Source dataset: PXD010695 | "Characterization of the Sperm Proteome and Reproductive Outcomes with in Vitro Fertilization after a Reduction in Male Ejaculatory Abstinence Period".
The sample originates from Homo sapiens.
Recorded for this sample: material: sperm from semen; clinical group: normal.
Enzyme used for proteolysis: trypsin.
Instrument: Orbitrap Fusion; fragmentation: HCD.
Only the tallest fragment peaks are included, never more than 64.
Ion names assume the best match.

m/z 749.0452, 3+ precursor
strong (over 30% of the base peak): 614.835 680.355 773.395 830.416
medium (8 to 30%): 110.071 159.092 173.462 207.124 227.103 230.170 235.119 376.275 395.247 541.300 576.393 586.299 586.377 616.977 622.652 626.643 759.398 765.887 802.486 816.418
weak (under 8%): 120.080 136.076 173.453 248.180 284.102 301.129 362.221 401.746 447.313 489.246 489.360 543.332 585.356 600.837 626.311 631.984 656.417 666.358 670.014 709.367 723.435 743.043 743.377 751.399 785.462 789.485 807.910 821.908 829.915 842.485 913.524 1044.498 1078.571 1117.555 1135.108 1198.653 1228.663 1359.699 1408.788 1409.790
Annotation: {"110.071": "immonium H", "120.080": "immonium F", "136.076": "immonium Y", "159.092": "immonium W", "207.124": "internal PH-CO", "230.170": "intact tag", "235.119": "internal PH", "301.129": "internal WN", "395.247": "b3++", "489.246": "y4", "541.300": "b5++", "586.299": "y5", "614.835": "b6++", "680.355": "b7++", "743.043": "precursor-H2O+++", "743.377": "precursor-H2O+++ M+1", "773.395": "b8++", "789.485": "b3", "821.908": "b9-NH3++", "830.416": "b9++", "1228.663": "b6", "1359.699": "b7"}
Leading candidate: [TMT6plex]-SK[TMT6plex]DYEFMWNPHLGY (99%)
Formula: C100[13C]8H151N21[15N]2O27S
Matched intensity: 61%
Cleavages seen: 7 of 13
Species: Homo sapiens
Measured neutral mass: 2244.114 Da
Residues whose order the peaks leave open: S1-D3, Y4-E5, H11-Y14